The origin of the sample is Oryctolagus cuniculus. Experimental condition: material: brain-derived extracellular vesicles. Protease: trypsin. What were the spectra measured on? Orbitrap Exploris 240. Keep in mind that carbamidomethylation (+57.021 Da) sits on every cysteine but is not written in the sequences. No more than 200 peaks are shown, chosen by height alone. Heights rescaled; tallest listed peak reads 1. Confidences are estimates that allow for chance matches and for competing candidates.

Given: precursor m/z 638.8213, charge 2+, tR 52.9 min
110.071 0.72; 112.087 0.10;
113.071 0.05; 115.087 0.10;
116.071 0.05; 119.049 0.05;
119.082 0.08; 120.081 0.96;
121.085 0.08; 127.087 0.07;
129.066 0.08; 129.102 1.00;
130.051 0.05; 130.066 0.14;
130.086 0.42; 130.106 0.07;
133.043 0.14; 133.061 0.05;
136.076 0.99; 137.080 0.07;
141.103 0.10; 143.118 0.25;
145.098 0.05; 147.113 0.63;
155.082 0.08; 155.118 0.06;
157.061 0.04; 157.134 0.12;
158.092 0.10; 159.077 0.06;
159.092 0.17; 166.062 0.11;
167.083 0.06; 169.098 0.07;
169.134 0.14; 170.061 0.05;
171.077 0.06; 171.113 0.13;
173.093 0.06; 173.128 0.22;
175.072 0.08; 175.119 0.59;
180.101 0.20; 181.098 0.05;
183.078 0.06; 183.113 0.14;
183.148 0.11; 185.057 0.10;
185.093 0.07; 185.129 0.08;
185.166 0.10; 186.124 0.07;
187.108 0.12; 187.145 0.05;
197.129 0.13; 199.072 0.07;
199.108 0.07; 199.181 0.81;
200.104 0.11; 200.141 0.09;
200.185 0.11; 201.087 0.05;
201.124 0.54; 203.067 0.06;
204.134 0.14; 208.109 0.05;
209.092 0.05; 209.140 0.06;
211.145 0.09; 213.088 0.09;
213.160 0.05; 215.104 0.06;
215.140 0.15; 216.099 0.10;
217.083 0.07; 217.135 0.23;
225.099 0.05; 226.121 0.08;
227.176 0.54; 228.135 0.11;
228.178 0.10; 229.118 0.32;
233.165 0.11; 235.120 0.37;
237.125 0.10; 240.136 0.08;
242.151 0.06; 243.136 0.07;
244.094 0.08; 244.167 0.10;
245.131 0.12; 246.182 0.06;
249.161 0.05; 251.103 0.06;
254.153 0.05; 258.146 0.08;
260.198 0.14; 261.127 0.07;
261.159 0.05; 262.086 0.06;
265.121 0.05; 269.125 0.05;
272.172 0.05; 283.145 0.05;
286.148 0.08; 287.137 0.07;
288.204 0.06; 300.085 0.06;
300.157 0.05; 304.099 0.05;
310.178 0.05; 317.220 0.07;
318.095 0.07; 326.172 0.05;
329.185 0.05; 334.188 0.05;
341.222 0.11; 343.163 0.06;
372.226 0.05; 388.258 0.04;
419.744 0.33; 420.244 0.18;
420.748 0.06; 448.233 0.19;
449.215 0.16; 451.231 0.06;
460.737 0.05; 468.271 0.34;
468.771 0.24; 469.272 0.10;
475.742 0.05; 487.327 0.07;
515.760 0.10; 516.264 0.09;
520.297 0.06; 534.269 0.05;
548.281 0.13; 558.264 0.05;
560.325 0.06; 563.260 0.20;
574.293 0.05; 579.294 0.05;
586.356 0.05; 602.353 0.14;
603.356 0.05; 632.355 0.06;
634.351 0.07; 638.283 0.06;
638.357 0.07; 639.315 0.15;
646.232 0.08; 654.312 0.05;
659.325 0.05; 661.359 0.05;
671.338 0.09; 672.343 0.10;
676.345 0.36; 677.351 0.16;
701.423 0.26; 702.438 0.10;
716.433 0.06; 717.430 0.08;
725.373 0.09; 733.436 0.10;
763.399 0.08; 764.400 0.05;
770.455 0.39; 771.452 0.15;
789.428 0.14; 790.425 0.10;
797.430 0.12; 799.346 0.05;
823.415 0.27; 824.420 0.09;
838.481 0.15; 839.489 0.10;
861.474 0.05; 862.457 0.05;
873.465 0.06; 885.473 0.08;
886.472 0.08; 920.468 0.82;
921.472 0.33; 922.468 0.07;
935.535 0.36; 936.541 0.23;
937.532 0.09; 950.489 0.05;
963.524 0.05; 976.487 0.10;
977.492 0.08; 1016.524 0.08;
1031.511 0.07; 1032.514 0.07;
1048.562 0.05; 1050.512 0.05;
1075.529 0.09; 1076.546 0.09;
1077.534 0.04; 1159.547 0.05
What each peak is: 175.119 is y1 | 288.204 is y2 | 448.233 is y3 | 563.260 is y4 | 676.345 is y5 | 823.415 is y6 | 920.468 is y7 | 460.737 is y7(2+) | 229.118 is b2 | 158.092 is y1-NH3 | 659.325 is y5-NH3 | 515.760 is y8-H2O(2+) | 201.124 is a2 | 329.185 is a3 | 112.087 is imm. R-NH3 | 120.081 is imm. F | 133.043 is imm. C(cam) | 121.085 is imm. F 13C | 516.264 is y8-H2O(2+) 13C | 677.351 is y5 13C | 824.420 is y6 13C | 921.472 is y7 13C | 922.468 is y7 13C2
Putative peptide: LDQPFIDCIR, probability 0.99
Mods: only the fixed ones | Molecular formula: C56H89N15O17S | Calculated mass: 1275.6282 Da | Precursor mass error: -0.1 ppm | Matched intensity: 22% | Cleavages seen: 8 of 9 | From protein: Prolyl endopeptidase (PREPL, G1SP01)
Likely co-fragmented peptide: LILPHVDVQLK/2 at m/z 637.89, with 147.113 is y1 | 227.176 is b2 | 260.198 is y2 | 388.258 is y3 | 487.327 is y4 | 602.353 is y5 | 701.423 is y6 | 838.481 is y7 | 935.535 is y8